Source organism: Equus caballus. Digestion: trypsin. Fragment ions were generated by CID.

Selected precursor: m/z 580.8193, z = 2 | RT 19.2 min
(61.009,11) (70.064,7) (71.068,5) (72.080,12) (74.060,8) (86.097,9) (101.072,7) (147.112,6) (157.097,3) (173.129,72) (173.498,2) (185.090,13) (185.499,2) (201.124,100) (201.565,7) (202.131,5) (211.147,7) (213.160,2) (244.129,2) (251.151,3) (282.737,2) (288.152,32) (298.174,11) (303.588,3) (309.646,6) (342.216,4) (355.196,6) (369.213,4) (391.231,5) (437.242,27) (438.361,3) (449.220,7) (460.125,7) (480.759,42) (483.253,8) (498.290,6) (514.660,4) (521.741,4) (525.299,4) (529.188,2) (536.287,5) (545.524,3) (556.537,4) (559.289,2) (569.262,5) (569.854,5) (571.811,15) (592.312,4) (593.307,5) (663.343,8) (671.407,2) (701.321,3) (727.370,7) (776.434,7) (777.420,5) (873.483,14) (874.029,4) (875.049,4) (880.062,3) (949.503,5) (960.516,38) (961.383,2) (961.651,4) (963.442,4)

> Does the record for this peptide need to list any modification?
Nope.

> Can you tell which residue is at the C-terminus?
Lysine [K].

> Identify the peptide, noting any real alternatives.
TVSPLASNMLK
Certainty: 99%

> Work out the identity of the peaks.
70.064	imm(P)
72.080	imm(V)
74.060	a1
86.097	imm(L/I)
147.112	y1
157.097	SP-CO internal
173.129	a2
185.090	SP internal
201.124	b2
288.152	b3
298.174	SPL internal
369.213	SPLA internal
391.231	y3
437.242	y8++
480.759	y9++
483.253	PLASN internal
498.290	b5
571.811	p-H2O++
592.312	y5
663.343	y6
776.434	y7
873.483	y8
960.516	y9

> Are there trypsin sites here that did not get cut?
Missed cleavages: none.